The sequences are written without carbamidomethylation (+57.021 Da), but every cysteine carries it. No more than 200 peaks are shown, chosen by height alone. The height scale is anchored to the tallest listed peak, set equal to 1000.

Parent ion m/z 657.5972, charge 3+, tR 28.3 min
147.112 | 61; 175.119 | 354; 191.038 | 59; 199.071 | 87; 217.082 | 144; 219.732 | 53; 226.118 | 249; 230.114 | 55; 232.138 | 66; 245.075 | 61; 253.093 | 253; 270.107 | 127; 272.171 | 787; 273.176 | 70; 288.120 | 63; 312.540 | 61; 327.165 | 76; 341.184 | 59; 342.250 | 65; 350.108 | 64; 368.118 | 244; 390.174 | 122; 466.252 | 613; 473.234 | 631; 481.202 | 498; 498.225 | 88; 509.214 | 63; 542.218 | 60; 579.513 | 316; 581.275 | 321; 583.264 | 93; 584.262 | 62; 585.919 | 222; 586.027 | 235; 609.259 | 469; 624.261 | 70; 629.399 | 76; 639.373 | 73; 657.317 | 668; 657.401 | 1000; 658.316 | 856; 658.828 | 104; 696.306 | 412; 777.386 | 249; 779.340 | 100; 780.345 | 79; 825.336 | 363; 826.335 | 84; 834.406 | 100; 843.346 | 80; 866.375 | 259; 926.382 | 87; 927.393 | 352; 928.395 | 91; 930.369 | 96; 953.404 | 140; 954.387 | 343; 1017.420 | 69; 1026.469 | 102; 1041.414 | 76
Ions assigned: 175.119 (y1 +R), 272.171 (y2 +P), 466.252 (y4 +GH), 581.275 (y5 +D), 696.306 (y6 +D), 843.346 (y7 +M(+15.99)), 930.369 (y8 +S), 1017.420 (y9 +S), 509.214 (y9++), 253.093 (b2 +HD), 368.118 (b3 +D), 481.202 (b4 +L), 609.259 (b5 +Q), 825.336 (b7 +TD), 954.387 (b8 +E), 1041.414 (b9 +S), 779.340 (y7-CH4SO), 866.375 (y8-CH4SO), 953.404 (y9-CH4SO), 350.108 (b3-H2O), 926.382 (a8), 199.071 (internal TD-H2O), 217.082 (internal TD), 230.114 (internal QT), 245.075 (internal DE), 273.176 (y2 iso1), 780.345 (y7-CH4SO iso1), 826.335 (b7 iso1)
Best match: HDDLQTDESSM(+15.99)DDGHPR
Chance of being right: 0.99
Other contenders: none
Elemental formula: C76H115N25O35S
Calculated monoisotopic mass: 1969.7708 Da
Bonds covered: 13 of 16
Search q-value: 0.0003
From protein: Ran-binding protein 10 (Ranbp10, Q6VN19)
Protein's organism: Mus musculus
Precursor neutral mass: 1969.770 Da
Order not fixed by the main ion series: H1-D2, T6-D7, G14-H15

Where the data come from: Taxon: Mus musculus. Sample details: strain: Pkd1 flox/flox; Pax8rtTA; TetOCre; material: primary kidney cell culture; extract: anti-Anks3 immunoprecipitate, 75 kDa gel band. Enzyme used for proteolysis: trypsin. The instrument used was Q Exactive Plus.